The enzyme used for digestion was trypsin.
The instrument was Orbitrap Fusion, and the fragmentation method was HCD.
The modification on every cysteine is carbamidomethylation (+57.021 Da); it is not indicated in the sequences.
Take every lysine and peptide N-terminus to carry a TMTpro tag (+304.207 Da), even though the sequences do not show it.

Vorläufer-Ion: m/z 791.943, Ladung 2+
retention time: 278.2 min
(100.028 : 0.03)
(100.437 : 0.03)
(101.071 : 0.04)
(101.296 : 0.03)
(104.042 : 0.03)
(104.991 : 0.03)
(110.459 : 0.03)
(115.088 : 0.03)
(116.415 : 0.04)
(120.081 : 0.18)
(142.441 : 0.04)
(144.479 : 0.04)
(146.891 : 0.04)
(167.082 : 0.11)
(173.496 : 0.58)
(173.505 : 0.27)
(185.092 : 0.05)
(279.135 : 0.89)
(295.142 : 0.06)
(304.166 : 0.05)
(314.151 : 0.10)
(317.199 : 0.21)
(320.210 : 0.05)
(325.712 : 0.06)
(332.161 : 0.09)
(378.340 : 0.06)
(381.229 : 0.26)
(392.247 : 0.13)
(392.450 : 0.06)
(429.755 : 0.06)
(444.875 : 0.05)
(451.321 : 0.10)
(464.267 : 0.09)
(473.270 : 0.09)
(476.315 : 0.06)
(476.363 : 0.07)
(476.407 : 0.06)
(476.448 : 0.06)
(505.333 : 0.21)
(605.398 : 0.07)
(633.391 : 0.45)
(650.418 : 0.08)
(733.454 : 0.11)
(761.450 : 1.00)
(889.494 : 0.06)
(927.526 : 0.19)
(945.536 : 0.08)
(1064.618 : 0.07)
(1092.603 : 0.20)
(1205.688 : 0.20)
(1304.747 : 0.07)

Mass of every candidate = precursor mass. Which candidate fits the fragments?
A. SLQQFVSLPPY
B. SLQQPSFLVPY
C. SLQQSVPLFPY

(B)
Matching the b and y ions to the spectrum gives 6 for A, 9 for B and 6 for C.

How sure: 99%
Ion assignments:
* 279.14 = y2+
* 392.25 = b1+
* 505.33 = b2+
* 633.39 = b3+
* 761.45 = b4+
* 945.54 = b6+
* 1092.60 = b7+
* 1205.69 = b8+
* 1304.75 = b9+
* 927.53 = b6-H2O+
* 605.40 = a3+
* 733.45 = a4+
* 167.08 = int PS-H2O
* 185.09 = int PS
* 314.15 = int PSF-H2O
* 332.16 = int PSF
* 101.07 = Q immonium
* 120.08 = F immonium